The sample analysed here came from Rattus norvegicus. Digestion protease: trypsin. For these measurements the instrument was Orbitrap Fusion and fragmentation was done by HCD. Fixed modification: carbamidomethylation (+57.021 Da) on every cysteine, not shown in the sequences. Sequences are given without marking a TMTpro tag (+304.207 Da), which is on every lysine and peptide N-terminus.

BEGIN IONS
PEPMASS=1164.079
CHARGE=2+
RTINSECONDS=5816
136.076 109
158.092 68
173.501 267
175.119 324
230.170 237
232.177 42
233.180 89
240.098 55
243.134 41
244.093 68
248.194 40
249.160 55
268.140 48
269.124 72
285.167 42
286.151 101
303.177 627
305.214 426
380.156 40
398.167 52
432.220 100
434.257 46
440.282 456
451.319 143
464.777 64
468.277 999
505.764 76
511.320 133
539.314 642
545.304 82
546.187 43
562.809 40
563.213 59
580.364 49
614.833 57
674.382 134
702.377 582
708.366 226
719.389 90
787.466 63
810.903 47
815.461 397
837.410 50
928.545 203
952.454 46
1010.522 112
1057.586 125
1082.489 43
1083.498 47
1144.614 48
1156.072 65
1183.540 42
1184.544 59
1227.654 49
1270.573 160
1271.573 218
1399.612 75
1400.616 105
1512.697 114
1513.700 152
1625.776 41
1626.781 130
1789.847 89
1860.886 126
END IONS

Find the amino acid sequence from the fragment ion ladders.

Neutral precursor mass: 2326.143 Da, from m/z 1164.079 at charge 2+.

The y-ion series, read from the C-terminus, with a start of 19.018 (water plus a proton):
y1 175.119: +156.101 = R
y2 303.177: +128.058 = Q
y3 432.220: +129.043 = E
y4 545.304: +113.084 = L/I
y5 708.366: +163.062 = Y
y6 837.410: +129.044 = E
y8 1082.489: +245.079 = a mass that would fit M + N
y9 1183.540: +101.051 = T
y10 1270.573: +87.033 = S
y11 1399.612: +129.039 = E
y12 1512.697: +113.085 = L/I
y13 1625.776: +113.079 = L/I
From the last y ion up to MH+: 701.37 = an unread stretch

Reading from the N-terminal end, the b series starts at a proton (1.007):
b1 468.277: +467.270 = Y with the terminal +304.21
b2 539.314: +71.037 = A
b3 702.377: +163.063 = Y
b4 815.461: +113.084 = L/I
b5 928.545: +113.084 = L/I
b6 1057.586: +129.041 = E
b7 1144.614: +87.028 = S

What the steps support is YAYLLEST[245.079 Da]EYLEQR; they leave the rest open. L = Leu or Ile.

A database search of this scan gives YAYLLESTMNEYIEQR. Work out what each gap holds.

245.079 = MN (calculated 245.083)
Calculated mass 2326.148 Da; observed 2326.143 Da.

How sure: near certain
Assignments:
- b1, 468.28
- b2, 539.31
- y2, 303.18
- b3, 702.38
- a1, 440.28
- intact tag, 305.21
- b4, 815.46
- y1, 175.12
- y5, 708.37
- y10 13C, 1271.57
- b5, 928.55
- y10, 1270.57
- y12 13C, 1513.70
- a3, 674.38
- a2, 511.32
- b6, 1057.59
- y12, 1512.70
- imm Y, 136.08
- y11 13C, 1400.62
- y2-NH3, 286.15
- y3, 432.22
- y4, 545.30
- y11, 1399.61
- y1-NH3, 158.09
- NE internal, 244.09
- a4, 787.47
- y9 13C, 1184.54
- y6, 837.41
- b8-H2O, 1227.65
- b7, 1144.61
- y8 13C, 1083.50
- y8, 1082.49
- y2-H2O, 285.17
- y9, 1183.54
- LE internal, 243.13
- y13, 1625.78